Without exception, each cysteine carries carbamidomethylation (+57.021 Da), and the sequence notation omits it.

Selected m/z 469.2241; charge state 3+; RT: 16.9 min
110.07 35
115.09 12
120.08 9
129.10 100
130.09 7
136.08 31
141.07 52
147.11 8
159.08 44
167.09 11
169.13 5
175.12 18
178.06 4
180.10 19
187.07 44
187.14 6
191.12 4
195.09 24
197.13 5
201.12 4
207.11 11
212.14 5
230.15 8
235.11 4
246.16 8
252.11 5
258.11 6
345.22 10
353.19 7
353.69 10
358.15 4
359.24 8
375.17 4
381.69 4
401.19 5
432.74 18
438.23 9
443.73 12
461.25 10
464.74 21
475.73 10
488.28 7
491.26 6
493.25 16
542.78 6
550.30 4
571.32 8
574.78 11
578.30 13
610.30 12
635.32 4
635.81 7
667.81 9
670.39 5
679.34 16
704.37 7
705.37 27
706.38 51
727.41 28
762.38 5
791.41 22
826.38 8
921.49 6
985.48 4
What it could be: {"ADAYGHGVM[Oxidation]EIAR": 0.99}
Elemental formula: C59H92N18O20S; Intensity explained: 45%; Backbone bonds with an ion: 11 of 12; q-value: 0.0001; Species: Acetivibrio thermocellus; Precursor neutral mass: 1404.650 Da
Interpreted peaks:
110.07 35 immonium H
115.09 12 ?
120.08 9 ?
129.10 100 ?
130.09 7 ?
136.08 31 immonium Y
141.07 52 ?
147.11 8 ?
159.08 44 a2
167.09 11 ?
169.13 5 ?
175.12 18 y1
178.06 4 ?
180.10 19 ?
187.07 44 b2
187.14 6 ?
191.12 4 ?
195.09 24 ?
197.13 5 ?
201.12 4 ?
207.11 11 ?
212.14 5 ?
230.15 8 ?
235.11 4 ?
246.16 8 y2
252.11 5 int. GHG
258.11 6 b3
345.22 10 ?
353.19 7 ?
353.69 10 ?
358.15 4 int. YGH
359.24 8 y3
375.17 4 ?
381.69 4 ?
401.19 5 ?
432.74 18 y8-CH4SO++
438.23 9 ?
443.73 12 ?
461.25 10 y9-CH4SO++
464.74 21 y8++
475.73 10 ?
488.28 7 y4
491.26 6 ?
493.25 16 y9++
542.78 6 y10-CH4SO++
550.30 4 ?
571.32 8 y5-CH4SO
574.78 11 y10++
578.30 13 y11-CH4SO++
610.30 12 y11++
635.32 4 y5
635.81 7 y12-CH4SO++
667.81 9 y12++
670.39 5 y6-CH4SO
679.34 16 ?
704.37 7 ?
705.37 27 ?
706.38 51 ?
727.41 28 y7-CH4SO
762.38 5 ?
791.41 22 y7
826.38 8 ?
921.49 6 y9-CH4SO
985.48 4 y9

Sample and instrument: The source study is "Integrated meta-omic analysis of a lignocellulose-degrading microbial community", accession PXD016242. The sample: organism: SEM1b microbial consortium (Ruminiclostridium thermocellum, Coprothermobacter proteolyticus, Methanothermobacter thermautotrophicus and others); material: cells from culture; medium: spruce cellulose medium; time: 23 h. The proteins had been digested by trypsin. The spectra come from Q Exactive, and fragmentation was by HCD.